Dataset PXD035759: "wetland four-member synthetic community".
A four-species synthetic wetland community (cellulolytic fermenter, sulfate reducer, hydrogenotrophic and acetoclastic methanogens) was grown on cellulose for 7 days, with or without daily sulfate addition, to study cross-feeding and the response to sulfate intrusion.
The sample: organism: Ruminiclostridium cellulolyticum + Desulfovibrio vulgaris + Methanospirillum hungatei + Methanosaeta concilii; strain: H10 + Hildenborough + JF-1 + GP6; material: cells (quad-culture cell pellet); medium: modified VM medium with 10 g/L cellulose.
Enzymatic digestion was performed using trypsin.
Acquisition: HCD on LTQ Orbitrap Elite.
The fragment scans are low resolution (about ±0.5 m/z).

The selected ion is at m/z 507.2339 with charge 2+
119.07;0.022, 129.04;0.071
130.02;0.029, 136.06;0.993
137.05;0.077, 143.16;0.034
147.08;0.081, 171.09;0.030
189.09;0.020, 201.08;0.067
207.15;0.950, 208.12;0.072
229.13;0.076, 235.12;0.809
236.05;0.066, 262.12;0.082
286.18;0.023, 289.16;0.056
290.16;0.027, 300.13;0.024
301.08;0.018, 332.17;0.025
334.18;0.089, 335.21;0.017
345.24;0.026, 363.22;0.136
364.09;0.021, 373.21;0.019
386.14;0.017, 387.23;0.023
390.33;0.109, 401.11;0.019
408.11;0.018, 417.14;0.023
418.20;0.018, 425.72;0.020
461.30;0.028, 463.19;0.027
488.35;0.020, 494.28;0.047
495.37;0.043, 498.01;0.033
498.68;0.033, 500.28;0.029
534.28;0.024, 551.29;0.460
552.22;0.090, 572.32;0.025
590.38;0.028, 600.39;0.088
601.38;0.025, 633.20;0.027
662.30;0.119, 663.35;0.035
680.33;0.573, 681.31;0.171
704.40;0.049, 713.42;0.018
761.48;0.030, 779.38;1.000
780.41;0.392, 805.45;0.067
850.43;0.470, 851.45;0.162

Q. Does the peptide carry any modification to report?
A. No, there is none to report.

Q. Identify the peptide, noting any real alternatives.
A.
* YAVEGMTDK (0.99)

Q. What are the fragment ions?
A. y1 (147.08), y2 (262.12), y3 (363.22), y4 (494.28), y5 (551.29), y6 (680.33), y7 (779.38), y7(2+) (390.33), y8 (850.43), y8(2+) (425.72), b2 (235.12), b3 (334.18), b4 (463.19), y1-H2O (129.04), y3-H2O (345.24), y5-NH3 (534.28), y6-H2O (662.30), b6-H2O (633.20), a2 (207.15), y3 M+1 (364.09), y5 M+1 (552.22), y6 M+1 (681.31), y7 M+1 (780.41), y8 M+1 (851.45)

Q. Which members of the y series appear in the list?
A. y1, y2, y3, y4, y5, y6, y7 and y8.

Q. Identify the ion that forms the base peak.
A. m/z 779.38: y7, the last 7 residues (VEGMTDK), charge 1+.

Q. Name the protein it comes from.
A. Pyrophosphate--fructose 6-phosphate 1-phosphotransferase (pfp, B8I4R1, Ruminiclostridium cellulolyticum), residues 327 to 335.

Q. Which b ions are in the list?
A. b2, b3 and b4.